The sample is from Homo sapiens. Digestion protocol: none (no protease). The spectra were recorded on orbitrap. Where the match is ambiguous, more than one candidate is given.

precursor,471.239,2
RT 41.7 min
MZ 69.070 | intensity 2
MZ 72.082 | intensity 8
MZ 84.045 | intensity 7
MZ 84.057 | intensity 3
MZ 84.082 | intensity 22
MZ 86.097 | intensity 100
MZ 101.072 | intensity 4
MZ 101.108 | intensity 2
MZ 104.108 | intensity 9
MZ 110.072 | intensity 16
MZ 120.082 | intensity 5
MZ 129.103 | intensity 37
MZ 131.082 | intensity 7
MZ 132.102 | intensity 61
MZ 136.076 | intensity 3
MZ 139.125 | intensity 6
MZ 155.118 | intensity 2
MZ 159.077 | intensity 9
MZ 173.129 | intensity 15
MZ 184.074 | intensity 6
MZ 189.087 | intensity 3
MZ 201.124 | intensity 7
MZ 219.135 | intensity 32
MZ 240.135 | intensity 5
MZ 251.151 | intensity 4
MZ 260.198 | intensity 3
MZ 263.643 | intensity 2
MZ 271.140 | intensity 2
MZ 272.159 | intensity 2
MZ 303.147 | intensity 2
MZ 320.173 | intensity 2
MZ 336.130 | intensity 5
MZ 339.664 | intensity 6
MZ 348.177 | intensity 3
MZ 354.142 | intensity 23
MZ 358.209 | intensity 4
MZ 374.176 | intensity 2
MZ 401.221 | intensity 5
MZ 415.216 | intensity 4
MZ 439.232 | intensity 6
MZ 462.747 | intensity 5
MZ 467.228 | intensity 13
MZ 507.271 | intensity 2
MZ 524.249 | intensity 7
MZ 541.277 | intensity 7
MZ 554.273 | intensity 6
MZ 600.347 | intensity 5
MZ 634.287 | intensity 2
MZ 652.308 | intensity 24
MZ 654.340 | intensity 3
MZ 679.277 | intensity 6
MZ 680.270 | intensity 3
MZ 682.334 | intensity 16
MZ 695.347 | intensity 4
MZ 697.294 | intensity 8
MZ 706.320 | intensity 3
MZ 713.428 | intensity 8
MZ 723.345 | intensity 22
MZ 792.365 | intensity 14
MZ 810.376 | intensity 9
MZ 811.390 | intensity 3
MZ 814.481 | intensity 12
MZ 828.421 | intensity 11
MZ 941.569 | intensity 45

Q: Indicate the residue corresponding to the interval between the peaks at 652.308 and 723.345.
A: Peak-to-peak difference 71.037; matches alanine (A), residue mass 71.037.

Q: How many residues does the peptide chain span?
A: It contains 9 residues.

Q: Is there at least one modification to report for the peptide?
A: No, none.

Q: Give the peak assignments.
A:
132.10	y1
219.14	y2
354.14	b3
467.23	b4
524.25	b5
652.31	b6
723.35	b7
810.38	b8
201.12	y2-H2O
272.16	y3-H2O
336.13	b3-H2O
706.32	b7-NH3
792.37	b8-H2O
189.09	a2
439.23	a4
695.35	a7
131.08	internal AS-CO
159.08	internal AS
251.15	internal HL
84.05	imm(E-H2O)
86.10	imm(L/I)
101.07	imm(Q)
110.07	imm(H)

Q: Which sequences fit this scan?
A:
1. SEHLGQASI [almost certain]

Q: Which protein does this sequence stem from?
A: Neurofibromin (NF1, P21359), residues 980 to 988.

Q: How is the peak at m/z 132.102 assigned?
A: For m/z 132.102, the assignment is y1: the last residue (I), charge 1+.